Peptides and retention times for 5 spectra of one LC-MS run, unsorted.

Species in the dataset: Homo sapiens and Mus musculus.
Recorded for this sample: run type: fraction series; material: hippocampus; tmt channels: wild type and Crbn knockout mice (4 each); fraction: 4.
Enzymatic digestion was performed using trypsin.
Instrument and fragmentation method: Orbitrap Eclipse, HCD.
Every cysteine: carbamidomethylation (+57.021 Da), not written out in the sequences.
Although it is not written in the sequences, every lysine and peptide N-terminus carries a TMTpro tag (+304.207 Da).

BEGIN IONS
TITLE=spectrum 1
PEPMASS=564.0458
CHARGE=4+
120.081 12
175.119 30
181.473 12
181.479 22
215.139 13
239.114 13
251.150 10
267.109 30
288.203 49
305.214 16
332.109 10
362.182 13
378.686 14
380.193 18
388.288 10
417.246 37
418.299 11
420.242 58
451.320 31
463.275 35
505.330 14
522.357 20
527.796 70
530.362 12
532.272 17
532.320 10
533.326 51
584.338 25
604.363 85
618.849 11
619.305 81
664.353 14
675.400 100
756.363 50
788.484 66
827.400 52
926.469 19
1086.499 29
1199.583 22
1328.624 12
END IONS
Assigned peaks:
* 175.119 = y1 +R
* 288.203 = y2 +L
* 417.246 = y3 +E
* 532.272 = y4 +D
* 619.305 = y5 +S
* 756.363 = y6 +H
* 378.686 = y6 2+
* 827.400 = y7 +A
* 926.469 = y8 +V
* 1086.499 = y9 +C
* 1199.583 = y10 +I
* 1328.624 = y11 +E
* 420.242 = b1 +D
* 533.326 = b2 +L
* 604.363 = b3 +A
* 675.400 = b4 +A
* 788.484 = b5 +L
* 463.275 = b6 2+ +H
* 527.796 = b7 2+ +E
* 584.338 = b8 2+ +I
* 664.353 = b9 2+ +C
* 505.330 = a2
* 239.114 = internal-HE-CO
* 251.150 = internal-LH
* 267.109 = internal-HE
* 332.109 = internal-SDE
* 362.182 = internal-LHE-H2O
* 380.193 = internal-LHE
* 305.214 = tag ion
Rank 1: DLAALHEICVAHSDELR
Match confidence: 0.99
Elution time: 124.8 minutes

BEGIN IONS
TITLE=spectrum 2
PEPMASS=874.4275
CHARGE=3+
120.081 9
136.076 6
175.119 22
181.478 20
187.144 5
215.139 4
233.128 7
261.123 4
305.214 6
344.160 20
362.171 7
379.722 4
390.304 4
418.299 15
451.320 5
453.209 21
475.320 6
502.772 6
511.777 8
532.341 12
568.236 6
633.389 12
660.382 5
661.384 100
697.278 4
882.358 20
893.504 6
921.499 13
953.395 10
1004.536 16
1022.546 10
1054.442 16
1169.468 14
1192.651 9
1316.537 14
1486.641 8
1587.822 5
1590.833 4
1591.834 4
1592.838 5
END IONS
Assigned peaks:
* 175.119 = y1 +R
* 453.209 = y3 +YD
* 568.236 = y4 +D
* 697.278 = y5 +E
* 882.358 = y7 +GQ
* 953.395 = y8 +A
* 1054.442 = y9 +T
* 1169.468 = y10 +D
* 1316.537 = y11 +F
* 1486.641 = y13 +GL
* 418.299 = b1 +I
* 475.320 = b2 +G
* 532.341 = b3 +G
* 661.384 = b4 +E
* 921.499 = b6 +PY
* 1022.546 = b7 +T
* 1192.651 = b9 +LG
* 1004.536 = b7-H2O
* 390.304 = a1
* 633.389 = a4
* 893.504 = a6
* 187.144 = internal-TL-CO
* 215.139 = internal-TL
* 233.128 = internal-PY-CO
* 261.123 = internal-PY
* 344.160 = internal-PYT-H2O
* 362.171 = internal-PYT
* 120.081 = immonium F
* 136.076 = immonium Y
* 305.214 = tag ion
Rank 1: IGGEPYTLGLFDTAGQEDYDR
Match confidence: 0.99
Elution time: 138.0 minutes

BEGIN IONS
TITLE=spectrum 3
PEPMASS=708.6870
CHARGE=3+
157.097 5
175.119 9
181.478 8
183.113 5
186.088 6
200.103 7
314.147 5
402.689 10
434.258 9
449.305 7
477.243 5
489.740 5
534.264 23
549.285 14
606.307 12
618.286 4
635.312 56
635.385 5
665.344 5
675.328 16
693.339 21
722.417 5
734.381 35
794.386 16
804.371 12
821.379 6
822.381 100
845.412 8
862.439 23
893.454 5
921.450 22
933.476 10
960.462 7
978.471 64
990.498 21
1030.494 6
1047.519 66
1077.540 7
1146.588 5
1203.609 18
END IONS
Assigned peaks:
* 175.119 = y1 +R
* 477.243 = y4 +SNT
* 534.264 = y5 +G
* 635.312 = y6 +T
* 734.381 = y7 +V
* 862.439 = y8 +Q
* 933.476 = y9 +A
* 990.498 = y10 +G
* 1047.519 = y11 +G
* 1146.588 = y12 +V
* 1203.609 = y13 +G
* 434.258 = b1 +E
* 549.285 = b2 +D
* 606.307 = b3 +G
* 693.339 = b4 +S
* 822.381 = b5 +E
* 921.450 = b6 +V
* 978.471 = b7 +G
* 1077.540 = b8 +V
* 618.286 = y6-NH3
* 845.412 = y8-NH3
* 1030.494 = y11-NH3
* 675.328 = b4-H2O
* 804.371 = b5-H2O
* 960.462 = b7-H2O
* 665.344 = a4
* 794.386 = a5
* 893.454 = a6
* 157.097 = internal-VG
* 186.088 = internal-GGA
* 200.103 = internal-AQ
* 314.147 = internal-GGAQ
Rank 1: EDGSEVGVGGAQVTGSNTR
Match confidence: 0.99
Elution time: 67.6 minutes

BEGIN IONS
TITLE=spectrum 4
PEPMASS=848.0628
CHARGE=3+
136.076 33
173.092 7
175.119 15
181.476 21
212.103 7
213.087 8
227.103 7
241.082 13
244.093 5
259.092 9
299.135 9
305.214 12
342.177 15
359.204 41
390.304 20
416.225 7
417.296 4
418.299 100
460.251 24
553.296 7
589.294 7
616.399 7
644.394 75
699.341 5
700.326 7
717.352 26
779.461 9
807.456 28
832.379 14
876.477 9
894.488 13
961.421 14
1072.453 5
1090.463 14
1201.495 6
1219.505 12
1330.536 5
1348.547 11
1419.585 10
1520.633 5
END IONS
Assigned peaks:
* 175.119 = y1 +R
* 359.204 = y3 +PS
* 460.251 = y4 +T
* 589.294 = y5 +E
* 717.352 = y6 +Q
* 832.379 = y7 +D
* 961.421 = y8 +E
* 1090.463 = y9 +E
* 1219.505 = y10 +E
* 1348.547 = y11 +E
* 1419.585 = y12 +A
* 1520.633 = y13 +T
* 418.299 = b1 +L
* 644.394 = b3 +PE
* 807.456 = b4 +Y
* 894.488 = b5 +S
* 342.177 = y3-NH3
* 699.341 = y6-H2O
* 700.326 = y6-NH3
* 1072.453 = y9-H2O
* 1201.495 = y10-H2O
* 1330.536 = y11-H2O
* 876.477 = b5-H2O
* 390.304 = a1
* 616.399 = a3
* 779.461 = a4
* 173.092 = internal-TA
* 227.103 = internal-PE
* 241.082 = internal-EE-H2O
* 244.093 = internal-DQ
* 259.092 = internal-EE
* 136.076 = immonium Y
* 305.214 = tag ion
Rank 1: LPEYSQTAEEEEDQETPSR
Match confidence: 0.99
Elution time: 89.4 minutes

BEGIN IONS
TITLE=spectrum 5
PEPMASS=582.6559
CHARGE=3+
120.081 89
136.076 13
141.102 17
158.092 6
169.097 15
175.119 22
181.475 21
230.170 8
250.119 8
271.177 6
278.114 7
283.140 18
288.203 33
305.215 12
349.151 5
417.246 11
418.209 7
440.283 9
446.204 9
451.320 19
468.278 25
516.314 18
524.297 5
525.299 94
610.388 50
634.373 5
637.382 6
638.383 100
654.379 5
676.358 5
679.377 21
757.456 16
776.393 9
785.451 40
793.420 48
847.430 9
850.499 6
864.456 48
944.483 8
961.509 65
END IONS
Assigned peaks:
* 175.119 = y1 +R
* 288.203 = y2 +L
* 417.246 = y3 +E
* 516.314 = y4 +V
* 679.377 = y5 +Y
* 793.420 = y6 +N
* 864.456 = y7 +A
* 961.509 = y8 +P
* 468.278 = b1 +Y
* 525.299 = b2 +G
* 638.383 = b3 +L
* 785.451 = b4 +F
* 158.092 = y1-NH3
* 271.177 = y2-NH3
* 776.393 = y6-NH3
* 847.430 = y7-NH3
* 944.483 = y8-NH3
* 440.283 = a1
* 610.388 = a3
* 757.456 = a4
* 141.102 = internal-PA-CO
* 169.097 = internal-PA
* 250.119 = internal-NY-CO
* 278.114 = internal-NY
* 283.140 = internal-PAN
* 349.151 = internal-ANY
* 446.204 = internal-PANY
* 120.081 = immonium F
* 136.076 = immonium Y
* 305.215 = tag ion
Rank 1: YGLFPANYVELR
Match confidence: 0.99
Elution time: 136.5 minutes